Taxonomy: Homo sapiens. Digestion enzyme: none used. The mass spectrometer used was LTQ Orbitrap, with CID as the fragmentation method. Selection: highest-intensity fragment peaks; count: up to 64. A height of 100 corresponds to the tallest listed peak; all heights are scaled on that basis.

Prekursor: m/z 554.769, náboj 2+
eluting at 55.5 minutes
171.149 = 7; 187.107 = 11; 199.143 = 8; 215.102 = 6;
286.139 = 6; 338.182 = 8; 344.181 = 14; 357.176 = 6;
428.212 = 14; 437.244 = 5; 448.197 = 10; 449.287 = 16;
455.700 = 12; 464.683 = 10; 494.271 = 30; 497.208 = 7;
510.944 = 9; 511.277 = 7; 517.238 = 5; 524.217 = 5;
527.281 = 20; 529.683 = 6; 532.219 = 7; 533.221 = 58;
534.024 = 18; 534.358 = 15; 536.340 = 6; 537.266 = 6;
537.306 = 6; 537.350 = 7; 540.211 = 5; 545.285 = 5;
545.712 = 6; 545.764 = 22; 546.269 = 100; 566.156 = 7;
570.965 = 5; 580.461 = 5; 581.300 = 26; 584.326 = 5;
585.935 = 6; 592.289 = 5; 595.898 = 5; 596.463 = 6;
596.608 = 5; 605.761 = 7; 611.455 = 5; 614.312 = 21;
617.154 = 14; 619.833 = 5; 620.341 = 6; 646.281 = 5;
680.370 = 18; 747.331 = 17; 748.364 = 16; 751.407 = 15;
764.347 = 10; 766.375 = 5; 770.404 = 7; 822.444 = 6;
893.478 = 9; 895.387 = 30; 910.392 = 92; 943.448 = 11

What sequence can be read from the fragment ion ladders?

Precursor m/z = 554.769, charge = 2+, neutral mass = 1107.523 Da.

y ions: C-terminus first, starting mass water plus a proton (19.018):
y? 517.238: +498.220 = a gap of unknown composition
y? 646.281: +129.043 = E
y? 747.331: +101.050 = T
y? 910.392: +163.061 = Y
What is left from the last y ion to MH+: 198.14 = a mass that would fit V + V

b-ion series, N-terminus onward, starting at 1.007 (a proton):
b2 199.143: +198.136 = a mass that would fit V + V
b? 943.448: +744.305 = a gap of unknown composition
Last b ion to MH+ minus water: 147.07 = F

The complement of y 517.238 lies 351.15 from b 943.448: a gap of unknown composition

What the steps support is [198.136]YTE[351.15]F; they leave the rest open.

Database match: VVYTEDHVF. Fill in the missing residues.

VV weighs 198.137, for the gap of 198.136.
DHV weighs 351.154, for the gap of 351.15.
Its calculated mass is 1107.524 Da, and the precursor gives 1107.523.

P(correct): 99%
Matched peaks: 171.149: a2, 199.143: b2, 455.700: y7(2+), 517.238: y4, 545.764: prec-H2O(2+), 646.281: y5, 747.331: y6, 910.392: y7, 943.448: b8